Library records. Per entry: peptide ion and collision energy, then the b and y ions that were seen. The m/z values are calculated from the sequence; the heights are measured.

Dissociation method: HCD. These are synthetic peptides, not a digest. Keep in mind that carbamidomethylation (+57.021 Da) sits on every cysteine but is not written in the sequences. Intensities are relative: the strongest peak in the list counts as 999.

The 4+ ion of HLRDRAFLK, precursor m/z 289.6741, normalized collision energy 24
mz=147.113 rel=236 ion=y1
mz=204.129 rel=26 ion=b3++
mz=226.798 rel=104 ion=b5+++
mz=250.477 rel=163 ion=b6+++
mz=251.150 rel=78 ion=b2
mz=260.197 rel=136 ion=y2
mz=261.643 rel=116 ion=b4++
mz=299.500 rel=962 ion=b7+++
mz=302.515 rel=37 ion=y7+++
mz=317.705 rel=51 ion=y5++
mz=337.195 rel=317 ion=b8+++
mz=339.693 rel=171 ion=b5++
mz=340.210 rel=732 ion=y8+++
mz=375.212 rel=295 ion=b6++
mz=375.219 rel=295 ion=y6++
mz=407.265 rel=49 ion=y3
mz=448.746 rel=999 ion=b7++
mz=505.288 rel=62 ion=b8++

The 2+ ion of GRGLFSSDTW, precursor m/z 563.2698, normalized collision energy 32
mz=205.097 rel=463 ion=y1
mz=214.130 rel=29 ion=b2
mz=266.156 rel=4 ion=b5++
mz=271.151 rel=6 ion=b3
mz=306.145 rel=225 ion=y2
mz=309.672 rel=13 ion=b6++
mz=353.188 rel=5 ion=b7++
mz=384.235 rel=67 ion=b4
mz=410.701 rel=10 ion=b8++
mz=461.225 rel=44 ion=b9++
mz=531.304 rel=164 ion=b5
mz=618.336 rel=137 ion=b6
mz=705.368 rel=125 ion=b7
mz=742.304 rel=4 ion=y6
mz=820.395 rel=999 ion=b8
mz=921.442 rel=483 ion=b9

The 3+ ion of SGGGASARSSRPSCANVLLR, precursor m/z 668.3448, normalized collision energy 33
mz=145.061 rel=185 ion=b2
mz=175.119 rel=999 ion=y1
mz=202.082 rel=147 ion=b3
mz=259.104 rel=139 ion=b4
mz=288.203 rel=71 ion=y2
mz=330.141 rel=120 ion=b5
mz=487.742 rel=692 ion=b11++
mz=515.279 rel=259 ion=y9++
mz=614.398 rel=144 ion=y5
mz=636.846 rel=142 ion=y11++
mz=659.799 rel=636 ion=b14++
mz=680.362 rel=250 ion=y12++
mz=685.436 rel=138 ion=y6
mz=752.339 rel=358 ion=b16++
mz=801.874 rel=515 ion=b17++
mz=845.466 rel=117 ion=y7
mz=858.416 rel=786 ion=b18++
mz=914.958 rel=631 ion=b19++
mz=932.498 rel=115 ion=y8
mz=1029.551 rel=403 ion=y9

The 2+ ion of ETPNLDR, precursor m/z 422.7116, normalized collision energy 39
mz=175.119 rel=999 ion=y1
mz=231.098 rel=54 ion=b2
mz=259.140 rel=17 ion=y4++
mz=290.146 rel=211 ion=y2
mz=307.666 rel=131 ion=y5++
mz=403.230 rel=259 ion=y3
mz=517.273 rel=833 ion=y4
mz=614.326 rel=703 ion=y5

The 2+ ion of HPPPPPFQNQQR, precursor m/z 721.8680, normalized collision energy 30
mz=175.119 rel=68 ion=y1
mz=235.119 rel=568 ion=b2
mz=507.759 rel=464 ion=y8++
mz=556.286 rel=814 ion=y9++
mz=604.812 rel=999 ion=y10++
mz=653.339 rel=831 ion=y11++
mz=917.459 rel=57 ion=y7
mz=1014.512 rel=188 ion=y8
mz=1111.564 rel=685 ion=y9
mz=1208.617 rel=415 ion=y10